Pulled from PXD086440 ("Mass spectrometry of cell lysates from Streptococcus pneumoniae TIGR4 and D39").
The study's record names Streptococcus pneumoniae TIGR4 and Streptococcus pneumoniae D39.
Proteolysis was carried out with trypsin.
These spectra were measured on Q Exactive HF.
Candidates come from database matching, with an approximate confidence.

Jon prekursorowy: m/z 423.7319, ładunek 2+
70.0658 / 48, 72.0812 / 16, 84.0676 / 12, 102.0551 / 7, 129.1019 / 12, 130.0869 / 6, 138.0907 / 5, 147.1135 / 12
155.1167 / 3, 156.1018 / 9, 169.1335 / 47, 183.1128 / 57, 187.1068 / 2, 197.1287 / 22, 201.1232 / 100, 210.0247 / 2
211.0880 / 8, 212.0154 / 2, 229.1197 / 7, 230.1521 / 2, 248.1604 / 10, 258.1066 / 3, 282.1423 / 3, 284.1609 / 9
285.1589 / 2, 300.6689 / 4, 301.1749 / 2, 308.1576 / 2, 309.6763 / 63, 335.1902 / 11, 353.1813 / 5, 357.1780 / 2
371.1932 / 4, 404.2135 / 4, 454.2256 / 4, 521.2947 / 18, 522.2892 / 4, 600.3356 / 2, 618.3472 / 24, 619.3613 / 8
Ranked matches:
- EVPVSSTK (prob. 99%)
Elemental formula: C36H63N9O14 | Precursor error: -0.2 ppm | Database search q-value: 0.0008 | Protein: 3-oxoacyl-[acyl-carrier-protein] synthase 2 (fabF, A0A0H2ZMK1) | Protein positions: 325-332 | Protein's organism: Streptococcus pneumoniae | Precursor neutral mass: 845.449 Da
Fragment ions:
P immonium	70.07
V immonium	72.08
a(1)	102.06
y(1)-H2O	129.10
y(1)-NH3	130.09
y(1)	147.11
internal VP-CO	169.13
internal VS	187.11
internal VP	197.13
a(2)	201.12
b(2)	229.12
y(2)-H2O	230.15
y(2)	248.16
internal PVS	284.16
y(6)-H2O²⁺	300.67
b(3)-H2O	308.16
y(6)²⁺	309.68
y(3)	335.19
internal PVSS	371.19
y(4)-H2O	404.21
y(5)	521.29
y(6)-H2O	600.34
y(6)	618.35